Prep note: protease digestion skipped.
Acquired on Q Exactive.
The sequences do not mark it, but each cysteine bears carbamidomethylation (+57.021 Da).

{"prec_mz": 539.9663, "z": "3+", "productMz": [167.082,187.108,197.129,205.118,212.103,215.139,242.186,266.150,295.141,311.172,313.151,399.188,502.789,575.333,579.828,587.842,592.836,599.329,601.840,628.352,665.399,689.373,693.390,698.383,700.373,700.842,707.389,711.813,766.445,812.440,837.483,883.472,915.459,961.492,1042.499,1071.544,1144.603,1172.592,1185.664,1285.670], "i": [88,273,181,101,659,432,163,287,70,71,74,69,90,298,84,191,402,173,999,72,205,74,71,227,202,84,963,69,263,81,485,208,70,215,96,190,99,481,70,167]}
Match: KLTGMAFRVPTPNVS
How sure: 90%
Monoisotopic mass: 1616.8708 Da | Bond coverage: 5 of 14 | Measured neutral mass: 1616.877 Da
Peaks accounted for: y2-H2O (187.11), internal VP (197.13), y2 (205.12), internal PN (212.10), internal LT (215.14), b2 (242.19), b5^2 (266.15), internal TPN-H2O (295.14), internal PNV (311.17), internal TPN (313.15), y4-NH3 (399.19), b9^2 (502.79), b11-H2O^2 (592.84), b11^2 (601.84), b13-H2O^2 (698.38), b13^2 (707.39)